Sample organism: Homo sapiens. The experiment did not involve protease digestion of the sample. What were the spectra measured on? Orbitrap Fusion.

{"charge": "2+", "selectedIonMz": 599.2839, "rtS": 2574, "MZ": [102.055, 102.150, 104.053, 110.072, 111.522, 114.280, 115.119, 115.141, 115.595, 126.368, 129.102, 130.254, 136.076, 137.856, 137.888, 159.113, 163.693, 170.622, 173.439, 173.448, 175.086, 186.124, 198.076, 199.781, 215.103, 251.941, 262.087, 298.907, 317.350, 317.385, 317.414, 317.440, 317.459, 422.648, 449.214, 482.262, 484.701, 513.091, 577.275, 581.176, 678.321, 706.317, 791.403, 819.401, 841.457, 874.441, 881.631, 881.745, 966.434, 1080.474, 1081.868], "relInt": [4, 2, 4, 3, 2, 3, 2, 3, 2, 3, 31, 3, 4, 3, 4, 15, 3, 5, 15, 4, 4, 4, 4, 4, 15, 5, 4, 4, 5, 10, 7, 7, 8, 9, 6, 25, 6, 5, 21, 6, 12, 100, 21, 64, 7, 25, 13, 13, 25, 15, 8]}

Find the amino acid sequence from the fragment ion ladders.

Taking the precursor at m/z 599.2839 with its charge of 2+, we get a neutral mass of 1196.553 Da.

b series, N-terminal end first, starting from the mass of a proton (1.007):
b? 449.214: +448.207 = residues left unassigned
b? 577.275: +128.061 = Q
b? 706.317: +129.042 = E
b? 819.401: +113.084 = L/I
b? 966.434: +147.033 = M(+15.99)
b? 1080.474: +114.040 = N
From: last b ion; to: whole peptide (MH+ - H2O); difference: 99.08 = V

Combined: (448.207 Da)QELM(+15.99)NV. These steps give only the mass of each gap. Each L may be isoleucine.

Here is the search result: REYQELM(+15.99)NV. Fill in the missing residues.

REY accounts for the 448.207 gap (calc. 448.207).
Its calculated mass is 1196.550 Da, and the precursor gives 1196.553.

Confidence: very high
Identified fragments: 449.214 = b3; 577.275 = b4; 706.317 = b5; 819.401 = b6; 966.434 = b7; 1080.474 = b8; 215.103 = y2-NH3; 678.321 = a5; 791.403 = a6; 262.087 = internal-M(+15.99)N; 102.055 = imm E; 104.053 = imm M; 136.076 = imm Y